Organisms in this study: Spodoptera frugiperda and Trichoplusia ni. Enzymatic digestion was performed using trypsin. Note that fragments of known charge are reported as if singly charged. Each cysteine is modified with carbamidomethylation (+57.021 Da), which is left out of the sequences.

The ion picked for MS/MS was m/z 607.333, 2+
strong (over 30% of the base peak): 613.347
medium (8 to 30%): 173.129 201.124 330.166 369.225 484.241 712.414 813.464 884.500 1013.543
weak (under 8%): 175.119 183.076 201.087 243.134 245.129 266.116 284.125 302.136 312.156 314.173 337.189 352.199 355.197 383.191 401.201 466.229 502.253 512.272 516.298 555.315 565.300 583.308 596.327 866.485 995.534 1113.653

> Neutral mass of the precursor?
Subtract 1.00728 from the m/z and multiply the result by 2: 1212.651 Da.

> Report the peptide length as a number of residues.
The peptide has 11 residues.

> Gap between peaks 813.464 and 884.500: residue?
The gap comes to 71.036. The residue that fits is alanine (A), residue mass 71.037.

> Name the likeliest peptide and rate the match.
SLEATVPFPPR (prob. 99%)

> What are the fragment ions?
613.347 y5; 1013.543 y9; 173.129 a2; 884.500 y8; 813.464 y7; 712.414 y6; 201.124 b2; 484.241 b5-H2O; 369.225 y3; 330.166 b3; 352.199 y3-NH3; 284.125 int(EAT-H2O); 995.534 y9-H2O; 383.191 b4-H2O; 583.308 b6-H2O; 401.201 b4; 502.253 b5; 516.298 y4; 302.136 int(EAT); 201.087 int(EA); 243.134 int(LE); 175.119 y1; 312.156 b3-H2O; 314.173 int(LEA); 245.129 int(PF); 866.485 y8-H2O; 183.076 int(EA-H2O)